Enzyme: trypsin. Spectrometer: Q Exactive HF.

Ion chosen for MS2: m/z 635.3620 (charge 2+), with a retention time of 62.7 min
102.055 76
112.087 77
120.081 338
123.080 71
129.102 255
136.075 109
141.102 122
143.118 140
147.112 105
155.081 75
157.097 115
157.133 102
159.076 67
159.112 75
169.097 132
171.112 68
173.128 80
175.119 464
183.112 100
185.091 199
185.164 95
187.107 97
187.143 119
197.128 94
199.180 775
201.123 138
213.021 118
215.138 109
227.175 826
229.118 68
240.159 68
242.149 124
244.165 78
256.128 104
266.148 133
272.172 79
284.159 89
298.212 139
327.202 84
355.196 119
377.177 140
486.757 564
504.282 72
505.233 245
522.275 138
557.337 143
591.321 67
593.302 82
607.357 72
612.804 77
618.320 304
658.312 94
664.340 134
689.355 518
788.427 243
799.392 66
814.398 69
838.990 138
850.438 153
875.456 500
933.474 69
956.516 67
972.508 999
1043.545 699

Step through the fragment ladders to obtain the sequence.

Precursor neutral mass is 1268.709 Da (m/z 635.3620, charge state 2+).

With water plus a proton (19.018) as the starting point, the y ladder from the C-terminus reads:
y1 175.119: +156.101 = R
y3 377.177: +202.058 = possibly A + M, or D + S (order not shown)
y4 505.233: +128.056 = Q
y5 618.320: +113.087 = L/I
y6 689.355: +71.035 = A
y7 788.427: +99.072 = V
y8 875.456: +87.029 = S
y9 972.508: +97.052 = P
y10 1043.545: +71.037 = A
Step from the final y ion to the whole peptide (MH+): 226.17 = a mass that would fit L/I + L/I

b series from the N-terminal end, starting value H+ (1.007):
b2 227.175: +226.168 = a mass that would fit L/I + L/I
b3 298.212: +71.037 = A

These steps get as far as [226.168 Da]APSVALQ[202.058 Da]R, leaving the gaps open. Leu and Ile weigh the same, so both are written L.

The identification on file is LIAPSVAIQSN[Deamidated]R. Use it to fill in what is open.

LI accounts for the 226.168 gap (calc. 226.168).
SN[Deamidated] accounts for the 202.058 gap (calc. 202.059).
Whole peptide: calculated 1268.709 Da, measured 1268.709.

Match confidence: confident
Peak annotations: 112.087 is R-NH3 immonium; 141.102 is internal AP-CO; 143.118 is internal VA-CO; 157.097 is internal PS-CO; 159.112 is internal SV-CO; 169.097 is internal AP; 171.112 is internal VA; 175.119 is y1+; 185.091 is internal PS; 187.107 is internal SV; 199.180 is a2+; 227.175 is b2+; 242.149 is internal IQ; 256.128 is internal APS; 266.148 is internal PSV-H2O; 284.159 is internal PSV; 298.212 is b3+; 355.196 is internal APSV; 377.177 is y3+; 486.757 is y9++; 505.233 is y4+; 522.275 is y10++; 618.320 is y5+; 689.355 is y6+; 788.427 is y7+; 875.456 is y8+; 972.508 is y9+; 1043.545 is y10+